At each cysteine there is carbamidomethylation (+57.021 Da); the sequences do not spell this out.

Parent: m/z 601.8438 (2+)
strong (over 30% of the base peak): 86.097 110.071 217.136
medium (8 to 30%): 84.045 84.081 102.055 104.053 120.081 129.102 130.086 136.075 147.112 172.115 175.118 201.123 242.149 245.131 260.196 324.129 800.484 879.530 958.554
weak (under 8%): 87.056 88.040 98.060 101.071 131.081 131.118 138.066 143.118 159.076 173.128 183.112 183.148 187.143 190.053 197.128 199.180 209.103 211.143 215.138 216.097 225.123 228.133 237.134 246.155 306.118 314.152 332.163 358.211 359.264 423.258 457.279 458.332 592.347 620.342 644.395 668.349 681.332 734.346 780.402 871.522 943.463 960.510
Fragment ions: y1 147.112 | y2 260.196 | y3 359.264 | y4 458.332 | y6 644.395 | y8 800.484 | y9 871.522 | y10 958.554 | b2 245.131 | b3 332.163 | y1-H2O 129.102 | y1-NH3 130.086 | b3-H2O 314.152 | a2 217.136 | internal-SA-CO 131.081 | internal-SA 159.076 | internal-LS-CO 173.128 | internal-LS-H2O 183.112 | internal-LS 201.123 | internal-SAG 216.097 | internal-AGV 228.133 | imm(K-NH3) 84.081 | imm(L/I) 86.097 | imm(D) 88.040 | imm(M) 104.053
Sequences that fit:
1) MLSAGVADVVLK | 99%
Theoretical neutral mass: 1201.6740 Da
Mass error: -0.8 ppm
Share of listed intensity explained: 54%
Cleavages seen: 8 of 11
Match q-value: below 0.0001
Protein match: Rap1 GTPase-GDP dissociation stimulator 1 (RAP1GDS1, A0A671UIR1)
Order not fixed by the main ion series: M1-L2, G5-V6, A7-D8

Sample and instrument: Species sampled: Sparus aurata. Sample conditions: material: skin mucus; treatment: hypoxia. The peptides result from digestion with trypsin. Source instrument: Q Exactive.